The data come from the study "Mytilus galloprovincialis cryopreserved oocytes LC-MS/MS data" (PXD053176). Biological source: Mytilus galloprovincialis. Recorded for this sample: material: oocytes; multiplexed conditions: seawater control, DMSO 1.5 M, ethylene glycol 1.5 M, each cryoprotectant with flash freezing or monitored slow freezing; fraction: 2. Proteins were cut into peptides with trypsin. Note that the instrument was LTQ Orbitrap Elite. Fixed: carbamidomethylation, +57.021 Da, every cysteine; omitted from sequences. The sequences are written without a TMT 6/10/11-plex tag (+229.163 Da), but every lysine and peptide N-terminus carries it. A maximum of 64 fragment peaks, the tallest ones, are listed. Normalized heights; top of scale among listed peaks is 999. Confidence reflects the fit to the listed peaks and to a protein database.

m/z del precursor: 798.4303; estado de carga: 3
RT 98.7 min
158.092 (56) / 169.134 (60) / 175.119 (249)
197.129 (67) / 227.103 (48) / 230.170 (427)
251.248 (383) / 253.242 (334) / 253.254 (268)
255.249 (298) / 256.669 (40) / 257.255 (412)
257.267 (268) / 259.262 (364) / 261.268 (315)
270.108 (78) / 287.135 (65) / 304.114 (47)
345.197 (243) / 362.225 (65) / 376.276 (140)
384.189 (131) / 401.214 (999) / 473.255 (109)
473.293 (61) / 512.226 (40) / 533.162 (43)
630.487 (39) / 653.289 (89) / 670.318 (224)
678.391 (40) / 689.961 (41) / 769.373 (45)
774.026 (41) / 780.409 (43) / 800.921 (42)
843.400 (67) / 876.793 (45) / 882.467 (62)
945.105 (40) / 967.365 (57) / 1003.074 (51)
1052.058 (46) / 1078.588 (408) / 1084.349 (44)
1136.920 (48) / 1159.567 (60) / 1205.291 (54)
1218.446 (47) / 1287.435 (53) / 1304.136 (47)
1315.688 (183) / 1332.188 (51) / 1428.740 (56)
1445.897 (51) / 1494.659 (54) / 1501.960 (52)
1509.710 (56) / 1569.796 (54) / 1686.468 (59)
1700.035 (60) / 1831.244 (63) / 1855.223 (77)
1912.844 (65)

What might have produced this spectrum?
DQPSADKDPVLVPGDPER [99%]

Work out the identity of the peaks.
158.092 (y1-NH3+) | 175.119 (y1+) | 230.170 (whole tag) | 270.108 (int(PGD)) | 287.135 (y5++) | 345.197 (b1+) | 384.189 (y3-NH3+) | 401.214 (y3+) | 473.255 (b2+) | 653.289 (y6-NH3+) | 670.318 (y6+) | 843.400 (b6+) | 882.467 (y8+) | 1078.588 (y10+) | 1315.688 (b8+)

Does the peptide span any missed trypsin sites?
The missed-cleavage count is 1, with no cut after K7.

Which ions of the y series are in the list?
y1, y3, y5, y6, y8 and y10.

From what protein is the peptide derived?
Malate dehydrogenase (MGAL_10B027421, A0A8B6GUL8), residues 336 to 353.

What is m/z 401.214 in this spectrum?
You are looking at y3+ at m/z 401.214, which corresponds to the last 3 residues (PER), charge 1+.